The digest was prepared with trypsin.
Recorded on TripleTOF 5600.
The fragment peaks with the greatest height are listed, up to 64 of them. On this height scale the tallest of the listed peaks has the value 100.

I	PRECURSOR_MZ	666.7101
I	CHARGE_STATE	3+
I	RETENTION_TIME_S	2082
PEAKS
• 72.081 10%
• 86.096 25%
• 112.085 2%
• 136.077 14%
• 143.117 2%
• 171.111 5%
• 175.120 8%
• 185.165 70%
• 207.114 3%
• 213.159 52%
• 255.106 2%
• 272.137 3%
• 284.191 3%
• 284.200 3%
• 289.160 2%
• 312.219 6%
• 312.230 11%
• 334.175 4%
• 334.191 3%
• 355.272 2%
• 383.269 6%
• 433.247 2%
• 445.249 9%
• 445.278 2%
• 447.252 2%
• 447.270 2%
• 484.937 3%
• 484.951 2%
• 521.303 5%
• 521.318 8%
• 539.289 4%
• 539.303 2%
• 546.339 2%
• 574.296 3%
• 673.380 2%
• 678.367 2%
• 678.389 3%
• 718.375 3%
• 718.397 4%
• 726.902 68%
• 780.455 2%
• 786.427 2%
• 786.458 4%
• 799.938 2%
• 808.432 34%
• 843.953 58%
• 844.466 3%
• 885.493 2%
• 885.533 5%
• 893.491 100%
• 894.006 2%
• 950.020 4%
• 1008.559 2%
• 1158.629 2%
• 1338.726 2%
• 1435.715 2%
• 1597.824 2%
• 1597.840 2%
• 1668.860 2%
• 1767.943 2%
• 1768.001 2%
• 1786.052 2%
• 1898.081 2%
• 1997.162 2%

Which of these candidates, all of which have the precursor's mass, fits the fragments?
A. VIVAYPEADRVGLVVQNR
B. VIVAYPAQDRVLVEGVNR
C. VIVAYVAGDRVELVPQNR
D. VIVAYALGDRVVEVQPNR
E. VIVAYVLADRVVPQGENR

Option B, VIVAYPAQDRVLVEGVNR. A count of matched b and y ions gives 12 for A, 16 for B, 11 for C, 11 for D and 11 for E.

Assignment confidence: confident
What each peak is:
893.491  y(16) 2+
185.165  a(2)
726.902  y(13) 2+
843.953  y(15) 2+
213.159  b(2)
808.432  y(14) 2+
86.096  immonium L/I
136.077  immonium Y
312.230  b(3)
72.081  immonium V
445.249  y(4)
175.120  y(1)
521.318  y(9) 2+
383.269  b(4)
334.175  int. VAY
718.397  y(13)-NH3 2+
786.458  y(7)
950.020  y(17) 2+
284.200  int. IVA
272.137  y(2)-NH3
574.296  y(5)
1338.726  y(12)-NH3
546.339  b(5)
678.367  y(12) 2+
1767.943  y(16)-H2O
1668.860  y(15)-H2O
355.272  a(4)
1597.840  y(14)-H2O
289.160  y(2)